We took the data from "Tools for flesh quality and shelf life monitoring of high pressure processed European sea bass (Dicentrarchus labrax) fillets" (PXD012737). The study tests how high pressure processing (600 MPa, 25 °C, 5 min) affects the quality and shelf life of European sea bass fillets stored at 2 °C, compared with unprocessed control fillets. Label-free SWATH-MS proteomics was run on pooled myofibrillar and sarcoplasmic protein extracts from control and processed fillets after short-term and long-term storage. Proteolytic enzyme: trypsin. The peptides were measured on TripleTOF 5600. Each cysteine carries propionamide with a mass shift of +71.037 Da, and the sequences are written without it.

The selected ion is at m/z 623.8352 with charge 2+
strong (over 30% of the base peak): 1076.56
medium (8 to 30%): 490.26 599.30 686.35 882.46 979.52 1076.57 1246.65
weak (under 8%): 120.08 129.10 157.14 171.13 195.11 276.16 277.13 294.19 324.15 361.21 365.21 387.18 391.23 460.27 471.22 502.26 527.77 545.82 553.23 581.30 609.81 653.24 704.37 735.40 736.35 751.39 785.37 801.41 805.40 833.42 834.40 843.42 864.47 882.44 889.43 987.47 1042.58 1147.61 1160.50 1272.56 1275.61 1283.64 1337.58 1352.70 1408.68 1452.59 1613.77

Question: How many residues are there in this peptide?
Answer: 12 residues long.

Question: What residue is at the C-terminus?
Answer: Lysine, written K.

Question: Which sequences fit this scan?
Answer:
1. VAPPPVSPPEEK, secure, 99%

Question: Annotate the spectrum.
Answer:
y(2) 276.16
y(4) 502.26
y(5) 599.30
y(6) 686.35
y(8) 882.46
y(9) 979.52
y(9)++ 490.26
y(10) 1076.56
y(11) 1147.61
b(4) 365.21
y(1)-H2O 129.10
y(5)-H2O 581.30

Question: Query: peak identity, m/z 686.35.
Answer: Peak at m/z 686.35, assigned y(6): the last 6 residues (SPPEEK), charge 1+.